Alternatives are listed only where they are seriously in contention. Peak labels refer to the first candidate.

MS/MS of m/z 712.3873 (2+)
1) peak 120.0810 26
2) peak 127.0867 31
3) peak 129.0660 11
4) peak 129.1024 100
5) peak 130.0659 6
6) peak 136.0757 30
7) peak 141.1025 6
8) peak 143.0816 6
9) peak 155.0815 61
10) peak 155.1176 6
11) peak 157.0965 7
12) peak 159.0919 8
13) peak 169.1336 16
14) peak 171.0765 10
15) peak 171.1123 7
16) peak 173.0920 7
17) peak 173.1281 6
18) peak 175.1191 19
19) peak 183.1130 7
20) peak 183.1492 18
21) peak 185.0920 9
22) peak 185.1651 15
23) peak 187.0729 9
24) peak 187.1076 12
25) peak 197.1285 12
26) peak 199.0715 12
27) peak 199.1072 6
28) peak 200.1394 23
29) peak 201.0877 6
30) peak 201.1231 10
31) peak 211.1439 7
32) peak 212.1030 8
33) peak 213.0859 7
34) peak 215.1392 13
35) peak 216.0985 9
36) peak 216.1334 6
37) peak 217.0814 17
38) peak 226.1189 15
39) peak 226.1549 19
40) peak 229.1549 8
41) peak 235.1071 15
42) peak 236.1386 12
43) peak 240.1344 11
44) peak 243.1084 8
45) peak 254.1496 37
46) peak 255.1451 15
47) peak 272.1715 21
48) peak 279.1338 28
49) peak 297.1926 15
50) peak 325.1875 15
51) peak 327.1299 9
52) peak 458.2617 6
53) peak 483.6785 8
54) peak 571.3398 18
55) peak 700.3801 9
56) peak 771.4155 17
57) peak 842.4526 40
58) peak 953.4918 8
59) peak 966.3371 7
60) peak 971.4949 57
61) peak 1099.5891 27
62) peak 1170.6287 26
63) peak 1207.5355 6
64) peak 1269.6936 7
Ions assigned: 175.1191 y1 +R, 272.1715 y2 +P, 571.3398 y4 +LW, 700.3801 y5 +E, 771.4155 y6 +A, 842.4526 y7 +A, 971.4949 y8 +E, 1099.5891 y9 +K, 1170.6287 y10 +A, 1269.6936 y11 +V, 155.0815 b2 +GP, 254.1496 b3 +V, 325.1875 b4 +A, 255.1451 y2-NH3, 953.4918 y8-H2O, 236.1386 b3-H2O, 127.0867 a2, 226.1549 a3, 297.1926 a4, 143.0816 AA internal, 169.1336 PV-CO internal, 171.1123 VA internal, 173.0920 EA-CO internal, 197.1285 PV internal, 200.1394 AK internal, 201.0877 EA internal, 159.0919 W immonium
Matches:
1. GPVAKEAAELWPR: 0.99
Modified residues: none
Formula: C65H102N18O18
Theoretical neutral mass: 1422.7619 Da
Precursor mass error: -1.3 ppm
Explained intensity: 52%
Bond coverage: 10 of 12
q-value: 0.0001
Cleavage: one end was not made by the enzyme
Order not shown by the fragments: G1-P2, L10-W11

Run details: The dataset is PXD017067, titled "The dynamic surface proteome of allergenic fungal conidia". Experimental condition: organism: Alternaria alternata; material: resting conidia. Peptides were produced with trypsin as the protease. Run on Q Exactive.